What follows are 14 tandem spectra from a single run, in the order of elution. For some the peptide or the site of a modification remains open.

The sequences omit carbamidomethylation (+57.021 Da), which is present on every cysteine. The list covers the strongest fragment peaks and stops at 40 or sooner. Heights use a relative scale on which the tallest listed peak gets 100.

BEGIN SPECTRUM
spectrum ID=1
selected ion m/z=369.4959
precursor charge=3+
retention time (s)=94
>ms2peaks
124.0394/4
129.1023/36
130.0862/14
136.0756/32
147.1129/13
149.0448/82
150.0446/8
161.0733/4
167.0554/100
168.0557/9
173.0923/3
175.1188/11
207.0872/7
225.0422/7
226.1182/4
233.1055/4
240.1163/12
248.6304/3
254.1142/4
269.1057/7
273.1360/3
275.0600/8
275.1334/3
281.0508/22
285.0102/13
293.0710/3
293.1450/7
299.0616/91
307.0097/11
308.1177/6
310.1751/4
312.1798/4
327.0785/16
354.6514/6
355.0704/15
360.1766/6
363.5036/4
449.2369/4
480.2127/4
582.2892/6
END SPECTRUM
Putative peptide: GMAGGM[+15.9949]HHHR
Reliability: 75%
Close rivals: GM[+15.9949]AGGMHHHR (prob. 15%)
Neutral mass: 1105.466 Da
Matched peaks under the best match: {"y1": 175.1188, "y2": 312.1798, "y3": 449.2369, "a2": 161.0733}

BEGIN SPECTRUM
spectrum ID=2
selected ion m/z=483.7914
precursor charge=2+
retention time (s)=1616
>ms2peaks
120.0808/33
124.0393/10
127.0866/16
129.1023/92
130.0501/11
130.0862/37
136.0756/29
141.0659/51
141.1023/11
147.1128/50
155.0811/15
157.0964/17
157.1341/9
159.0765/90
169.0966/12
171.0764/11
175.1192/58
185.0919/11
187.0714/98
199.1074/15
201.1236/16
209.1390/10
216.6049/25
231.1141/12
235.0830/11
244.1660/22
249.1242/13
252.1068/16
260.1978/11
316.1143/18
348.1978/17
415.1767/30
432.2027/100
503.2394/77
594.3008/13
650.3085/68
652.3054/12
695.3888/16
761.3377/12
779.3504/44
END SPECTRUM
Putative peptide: NHQTLLIK
Reliability: 70%
Close rivals: -
Neutral mass: 965.568 Da
Matched peaks: {"y1": 147.1128, "y2": 260.1978, "b2": 252.1068, "b5": 594.3008, "y1-H2O": 129.1023, "y1-NH3": 130.0862, "b2-NH3": 235.0830}

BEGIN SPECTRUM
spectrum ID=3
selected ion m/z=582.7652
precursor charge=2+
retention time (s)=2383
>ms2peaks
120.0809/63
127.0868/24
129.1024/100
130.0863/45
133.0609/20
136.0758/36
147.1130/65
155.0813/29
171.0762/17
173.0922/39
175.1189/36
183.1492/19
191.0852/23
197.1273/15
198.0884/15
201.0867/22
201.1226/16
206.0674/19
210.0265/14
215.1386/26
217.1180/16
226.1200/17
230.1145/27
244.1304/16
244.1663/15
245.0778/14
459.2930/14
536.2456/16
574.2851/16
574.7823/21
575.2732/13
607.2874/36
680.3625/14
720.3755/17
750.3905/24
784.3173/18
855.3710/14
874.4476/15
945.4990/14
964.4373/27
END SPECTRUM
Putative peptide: AEDELATMER
Reliability: 90%
Close rivals: -
Formula: C46H77N13O20S | Monoisotopic mass: 1163.5129 Da | Precursor error: +2.6 ppm | Share of listed intensity explained: 19% | Bonds covered: 5 of 9 | Neutral mass: 1163.516 Da
Matched peaks: {"y1": 175.1189, "y4": 536.2456, "y5": 607.2874, "y6": 720.3755, "y8": 964.4373, "b2": 201.0867, "a2": 173.0922}

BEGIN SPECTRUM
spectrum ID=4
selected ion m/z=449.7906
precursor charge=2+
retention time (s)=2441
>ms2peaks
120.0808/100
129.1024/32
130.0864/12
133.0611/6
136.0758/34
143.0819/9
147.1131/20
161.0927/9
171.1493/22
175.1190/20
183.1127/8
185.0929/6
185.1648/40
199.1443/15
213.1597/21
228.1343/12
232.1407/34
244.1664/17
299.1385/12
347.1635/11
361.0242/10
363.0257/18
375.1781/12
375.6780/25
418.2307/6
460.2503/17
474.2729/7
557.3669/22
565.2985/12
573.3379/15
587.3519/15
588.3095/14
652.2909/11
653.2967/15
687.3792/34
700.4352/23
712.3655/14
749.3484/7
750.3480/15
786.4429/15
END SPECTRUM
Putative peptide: VVILTPTR
Reliability: 80%
Close rivals: -
Neutral mass: 897.567 Da
Matched peaks: {"y1": 175.1190, "y5": 587.3519, "y6": 700.4352, "b2": 199.1443, "a2": 171.1493}

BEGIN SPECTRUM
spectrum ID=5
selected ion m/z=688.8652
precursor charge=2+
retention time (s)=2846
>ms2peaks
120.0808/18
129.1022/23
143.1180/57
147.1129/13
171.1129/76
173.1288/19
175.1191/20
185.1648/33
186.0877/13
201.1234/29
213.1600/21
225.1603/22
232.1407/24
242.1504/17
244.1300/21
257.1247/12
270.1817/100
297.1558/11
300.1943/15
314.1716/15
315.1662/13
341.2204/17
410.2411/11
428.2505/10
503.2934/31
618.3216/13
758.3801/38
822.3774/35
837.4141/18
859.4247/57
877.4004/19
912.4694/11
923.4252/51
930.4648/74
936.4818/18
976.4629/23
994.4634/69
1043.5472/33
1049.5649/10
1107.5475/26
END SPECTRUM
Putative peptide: GQAALVSSPEYVR
Reliability: 85%
Close rivals: -
Formula: C60H97N17O20 | Monoisotopic mass: 1375.7096 Da | Precursor error: +4.5 ppm | Share of listed intensity explained: 8% | Bonds covered: 6 of 12 | Neutral mass: 1375.716 Da
Matched peaks: {"y1": 175.1191, "y7": 837.4141, "y8": 936.4818, "y9": 1049.5649, "b2": 186.0877, "b3": 257.1247}

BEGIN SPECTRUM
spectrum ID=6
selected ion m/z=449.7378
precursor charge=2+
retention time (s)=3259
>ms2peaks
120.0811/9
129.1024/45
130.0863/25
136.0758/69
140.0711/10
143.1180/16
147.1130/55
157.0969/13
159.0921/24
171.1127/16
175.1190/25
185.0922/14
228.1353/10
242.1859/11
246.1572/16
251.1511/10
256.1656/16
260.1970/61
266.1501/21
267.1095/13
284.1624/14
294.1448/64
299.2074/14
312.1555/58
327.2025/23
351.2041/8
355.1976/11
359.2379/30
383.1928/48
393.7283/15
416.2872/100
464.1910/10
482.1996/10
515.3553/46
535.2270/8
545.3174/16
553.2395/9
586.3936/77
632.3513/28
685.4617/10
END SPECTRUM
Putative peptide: no reliable match
Neutral mass: 897.461 Da

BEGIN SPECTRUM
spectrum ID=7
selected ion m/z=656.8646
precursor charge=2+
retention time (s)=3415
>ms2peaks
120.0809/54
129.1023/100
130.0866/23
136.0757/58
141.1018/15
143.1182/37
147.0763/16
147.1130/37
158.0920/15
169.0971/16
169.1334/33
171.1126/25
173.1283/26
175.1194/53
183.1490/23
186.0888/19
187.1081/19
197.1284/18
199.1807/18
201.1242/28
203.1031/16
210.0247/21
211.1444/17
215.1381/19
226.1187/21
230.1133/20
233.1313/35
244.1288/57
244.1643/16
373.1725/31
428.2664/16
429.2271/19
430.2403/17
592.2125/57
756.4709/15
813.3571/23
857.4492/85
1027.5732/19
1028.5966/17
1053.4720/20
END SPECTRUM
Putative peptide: no confident match
Neutral mass: 1311.715 Da

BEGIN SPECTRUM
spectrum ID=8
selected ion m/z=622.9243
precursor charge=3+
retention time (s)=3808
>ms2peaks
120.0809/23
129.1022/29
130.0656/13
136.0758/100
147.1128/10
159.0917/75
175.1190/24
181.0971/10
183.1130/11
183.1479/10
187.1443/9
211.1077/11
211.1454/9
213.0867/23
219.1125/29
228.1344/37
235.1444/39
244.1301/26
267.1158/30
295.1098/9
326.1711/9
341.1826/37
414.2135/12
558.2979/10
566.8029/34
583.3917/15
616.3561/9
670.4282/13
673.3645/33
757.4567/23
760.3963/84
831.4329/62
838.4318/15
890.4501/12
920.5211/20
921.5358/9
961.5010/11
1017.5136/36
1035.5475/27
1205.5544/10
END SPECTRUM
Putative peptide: YMYCFSNEHWGASSK
Reliability: 60%
Close rivals: -
Neutral mass: 1865.751 Da
Matched peaks: {"y1": 147.1128, "b2": 295.1098, "y1-H2O": 129.1022, "a2": 267.1158, "imm. F": 120.0809, "imm. Y": 136.0758, "imm. W": 159.0917}

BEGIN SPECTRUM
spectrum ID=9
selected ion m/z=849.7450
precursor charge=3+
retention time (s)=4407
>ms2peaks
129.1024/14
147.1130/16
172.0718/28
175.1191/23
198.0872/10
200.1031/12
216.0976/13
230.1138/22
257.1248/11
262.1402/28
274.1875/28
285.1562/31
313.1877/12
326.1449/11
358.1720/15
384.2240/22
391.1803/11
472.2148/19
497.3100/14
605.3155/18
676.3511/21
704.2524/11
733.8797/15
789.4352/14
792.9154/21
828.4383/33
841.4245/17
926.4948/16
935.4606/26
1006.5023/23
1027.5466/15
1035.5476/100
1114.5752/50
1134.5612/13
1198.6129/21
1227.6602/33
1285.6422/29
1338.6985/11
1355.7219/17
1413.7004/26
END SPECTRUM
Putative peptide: IAQALPGM[+15.9949]EGTDAAAQASSQMIDVR
Reliability: 90%
Close rivals: -
Formula: C104H175N31O39S2 | Monoisotopic mass: 2546.2105 Da | Precursor error: +1.1 ppm | Share of listed intensity explained: 18% | Bonds covered: 8 of 24 | Neutral mass: 2546.213 Da
Matched peaks: {"y1": 175.1191, "y2": 274.1875, "y8": 935.4606, "y9": 1006.5023, "y10": 1134.5612, "b3": 313.1877, "b4": 384.2240, "b5": 497.3100}

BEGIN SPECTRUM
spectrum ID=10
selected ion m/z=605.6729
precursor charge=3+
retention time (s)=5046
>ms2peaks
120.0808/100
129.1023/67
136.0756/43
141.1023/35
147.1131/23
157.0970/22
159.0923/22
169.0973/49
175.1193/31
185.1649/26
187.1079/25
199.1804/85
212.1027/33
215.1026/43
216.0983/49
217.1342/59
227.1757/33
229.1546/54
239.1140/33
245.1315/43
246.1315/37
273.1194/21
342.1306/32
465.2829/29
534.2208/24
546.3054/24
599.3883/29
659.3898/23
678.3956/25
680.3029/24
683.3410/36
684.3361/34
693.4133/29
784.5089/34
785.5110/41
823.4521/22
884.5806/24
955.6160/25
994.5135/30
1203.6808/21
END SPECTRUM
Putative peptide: LGSPEKPLSDLGLLGYR
Reliability: 50%
Close rivals: -
Neutral mass: 1813.997 Da
Matched peaks: {"y1": 175.1193, "y6": 678.3956, "y11": 1203.6808, "y4-NH3 2+": 246.1315, "imm. Y": 136.0756}

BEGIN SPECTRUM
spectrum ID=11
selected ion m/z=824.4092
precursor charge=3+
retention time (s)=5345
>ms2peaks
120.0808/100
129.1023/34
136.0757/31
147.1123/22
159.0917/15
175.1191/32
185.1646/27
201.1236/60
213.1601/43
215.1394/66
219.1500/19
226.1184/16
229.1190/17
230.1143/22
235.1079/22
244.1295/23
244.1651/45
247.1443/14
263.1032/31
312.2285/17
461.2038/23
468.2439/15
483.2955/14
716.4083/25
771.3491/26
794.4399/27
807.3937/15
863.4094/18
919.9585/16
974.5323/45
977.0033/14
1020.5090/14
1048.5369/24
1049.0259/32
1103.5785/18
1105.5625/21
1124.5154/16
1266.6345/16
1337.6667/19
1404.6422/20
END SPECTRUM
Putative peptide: FDLGSLLALHGESGGGEDGQKVER
Reliability: 90%
Close rivals: -
Formula: C105H167N31O38 | Monoisotopic mass: 2470.2088 Da | Precursor error: -1.2 ppm | Share of listed intensity explained: 29% | Bonds covered: 8 of 23 | Neutral mass: 2470.206 Da
Matched peaks: {"y1": 175.1191, "y6": 716.4083, "y14": 1404.6422, "y15 2+": 771.3491, "y17 2+": 863.4094, "y18 2+": 919.9585, "y21 2+": 1048.5369, "b2": 263.1032, "a2": 235.1079, "imm. F": 120.0808}

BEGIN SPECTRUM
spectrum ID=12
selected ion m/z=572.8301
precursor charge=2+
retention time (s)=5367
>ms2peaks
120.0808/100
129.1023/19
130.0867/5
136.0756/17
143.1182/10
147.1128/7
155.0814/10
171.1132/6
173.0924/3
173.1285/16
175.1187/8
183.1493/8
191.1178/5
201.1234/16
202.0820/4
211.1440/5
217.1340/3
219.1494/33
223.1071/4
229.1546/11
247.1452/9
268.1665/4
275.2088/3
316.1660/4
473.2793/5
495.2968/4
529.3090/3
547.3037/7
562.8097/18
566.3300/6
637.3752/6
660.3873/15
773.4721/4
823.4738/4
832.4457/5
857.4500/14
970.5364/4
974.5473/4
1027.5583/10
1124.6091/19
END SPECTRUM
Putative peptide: GLSNIIMQLR
Reliability: 99%
Close rivals: -
Formula: C49H89N15O14S | Monoisotopic mass: 1143.6434 Da | Precursor error: +1.9 ppm | Share of listed intensity explained: 16% | Bonds covered: 6 of 9 | Neutral mass: 1143.646 Da
Matched peaks: {"y1": 175.1187, "y4": 547.3037, "y5": 660.3873, "y6": 773.4721, "y8": 974.5473, "b2": 171.1132, "b8": 857.4500, "b9": 970.5364, "a2": 143.1182}

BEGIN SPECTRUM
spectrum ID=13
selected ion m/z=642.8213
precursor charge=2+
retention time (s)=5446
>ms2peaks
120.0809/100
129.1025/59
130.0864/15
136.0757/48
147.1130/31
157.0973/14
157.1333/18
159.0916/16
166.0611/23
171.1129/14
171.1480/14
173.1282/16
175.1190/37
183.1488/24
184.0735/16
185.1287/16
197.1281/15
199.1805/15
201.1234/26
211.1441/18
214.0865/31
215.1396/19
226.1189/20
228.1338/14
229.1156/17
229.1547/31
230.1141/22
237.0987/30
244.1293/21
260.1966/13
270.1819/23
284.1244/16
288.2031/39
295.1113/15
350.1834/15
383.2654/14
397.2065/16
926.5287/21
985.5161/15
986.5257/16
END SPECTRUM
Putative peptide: FM[+15.9949]LM[+15.9949]DIVDLR
Reliability: 90%
Close rivals: -
Formula: C56H93N13O17S2 | Monoisotopic mass: 1283.6254 Da | Precursor error: +2.1 ppm | Share of listed intensity explained: 23% | Bonds covered: 3 of 9 | Neutral mass: 1283.628 Da
Matched peaks: {"y1": 175.1190, "y2": 288.2031, "b2": 295.1113, "y8-CH4SO": 926.5287, "imm. F": 120.0809}

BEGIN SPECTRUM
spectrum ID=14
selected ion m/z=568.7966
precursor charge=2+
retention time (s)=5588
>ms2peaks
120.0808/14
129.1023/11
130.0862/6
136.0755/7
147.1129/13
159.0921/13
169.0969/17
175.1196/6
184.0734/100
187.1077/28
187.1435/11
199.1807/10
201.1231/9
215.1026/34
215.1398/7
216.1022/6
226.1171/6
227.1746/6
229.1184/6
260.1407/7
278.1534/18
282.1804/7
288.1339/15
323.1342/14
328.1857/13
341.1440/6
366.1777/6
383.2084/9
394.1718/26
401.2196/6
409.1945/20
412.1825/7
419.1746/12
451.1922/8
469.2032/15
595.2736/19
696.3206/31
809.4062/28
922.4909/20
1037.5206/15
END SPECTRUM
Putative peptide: VDLLTWMMK
Reliability: 99%
Close rivals: -
Formula: C52H85N11O13S2 | Monoisotopic mass: 1135.5770 Da | Precursor error: +1.5 ppm | Share of listed intensity explained: 60% | Bonds covered: 8 of 8 | Neutral mass: 1135.579 Da
Matched peaks: {"y1": 147.1129, "y2": 278.1534, "y3": 409.1945, "y4": 595.2736, "y5": 696.3206, "y6": 809.4062, "y7": 922.4909, "y8": 1037.5206, "b2": 215.1026, "b3": 328.1857, "y1-H2O": 129.1023, "y1-NH3": 130.0862, "y2-H2O": 260.1407, "a2": 187.1077, "int. LT-CO": 187.1435, "int. LL-CO": 199.1807, "int. DL-CO": 201.1231, "int. LT": 215.1398, "int. LL": 227.1746, "int. DL": 229.1184, "int. TW": 288.1339, "int. LTW-H2O": 383.2084, "int. LTW": 401.2196, "int. TWM": 419.1746, "imm. W": 159.0921}

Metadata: The specimen is from Sporothrix sp. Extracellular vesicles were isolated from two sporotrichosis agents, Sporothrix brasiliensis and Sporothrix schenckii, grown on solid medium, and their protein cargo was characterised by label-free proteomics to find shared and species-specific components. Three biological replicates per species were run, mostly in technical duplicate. Protease for the digest: trypsin. Acquisition details: instrument Orbitrap Exploris 480, fragmentation HCD.